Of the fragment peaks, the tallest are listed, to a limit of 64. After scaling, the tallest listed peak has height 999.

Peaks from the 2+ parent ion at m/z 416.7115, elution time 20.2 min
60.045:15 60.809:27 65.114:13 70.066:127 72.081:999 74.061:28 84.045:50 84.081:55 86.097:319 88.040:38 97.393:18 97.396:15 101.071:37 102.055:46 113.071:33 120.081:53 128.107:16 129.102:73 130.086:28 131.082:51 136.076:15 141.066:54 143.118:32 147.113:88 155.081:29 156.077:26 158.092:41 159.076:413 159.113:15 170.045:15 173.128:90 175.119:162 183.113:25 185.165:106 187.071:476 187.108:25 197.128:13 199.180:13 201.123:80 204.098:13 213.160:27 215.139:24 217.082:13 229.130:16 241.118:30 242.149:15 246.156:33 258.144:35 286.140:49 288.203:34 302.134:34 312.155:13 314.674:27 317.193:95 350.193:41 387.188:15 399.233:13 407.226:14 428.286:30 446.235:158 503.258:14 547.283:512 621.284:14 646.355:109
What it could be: {"DAVTEAAR": "99%"}
PTMs: none; Monoisotopic mass: 831.4086 Da; Precursor mass error: -0.2 ppm; Share of listed intensity explained: 70%; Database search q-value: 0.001; Protein match: Uncharacterized protein (PLOB_00022855, A0ABN8NN24); Location: 38-45; Species: Porites lobata; Neutral mass: 831.408 Da; Residues whose order the peaks leave open: D1-A2
Ions assigned:
60.045 15 unknown
60.809 27 unknown
65.114 13 unknown
70.066 127 unknown
72.081 999 imm(V)
74.061 28 imm(T)
84.045 50 imm(E-H2O)
84.081 55 unknown
86.097 319 unknown
88.040 38 a1
97.393 18 unknown
97.396 15 unknown
101.071 37 unknown
102.055 46 imm(E)
113.071 33 unknown
120.081 53 unknown
128.107 16 unknown
129.102 73 unknown
130.086 28 unknown
131.082 51 unknown
136.076 15 unknown
141.066 54 unknown
143.118 32 unknown
147.113 88 unknown
155.081 29 unknown
156.077 26 unknown
158.092 41 y1-NH3
159.076 413 a2
159.113 15 unknown
170.045 15 unknown
173.128 90 int(VT-CO)
175.119 162 y1
183.113 25 int(VT-H2O)
185.165 106 unknown
187.071 476 b2
187.108 25 unknown
197.128 13 unknown
199.180 13 unknown
201.123 80 int(VT)
204.098 13 unknown
213.160 27 unknown
215.139 24 unknown
217.082 13 unknown
229.130 16 y2-NH3
241.118 30 unknown
242.149 15 unknown
246.156 33 y2
258.144 35 a3
286.140 49 b3
288.203 34 unknown
302.134 34 int(TEA)
312.155 13 unknown
314.674 27 y6-H2O++
317.193 95 y3
350.193 41 y7-H2O++
387.188 15 b4
399.233 13 unknown
407.226 14 unknown
428.286 30 unknown
446.235 158 y4
503.258 14 unknown
547.283 512 y5
621.284 14 unknown
646.355 109 y6

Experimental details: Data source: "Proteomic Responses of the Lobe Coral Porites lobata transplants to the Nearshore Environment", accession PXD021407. Source organism: Porites lobata. Reciprocal transplant experiment with lobe coral colonies from a polluted nearshore site and a less polluted offshore site, testing whether the populations are locally adapted. Fragments of three colonies per population were back- or cross-transplanted for 30 days (4 origin-by-site treatments) and the coral host proteome was compared. Recorded for this sample: material: coral fragment; extract: host S9 post-mitochondrial protein fraction, tryptic digest. Peptides were produced with trypsin as the protease. Run on Q Exactive, fragmented with HCD.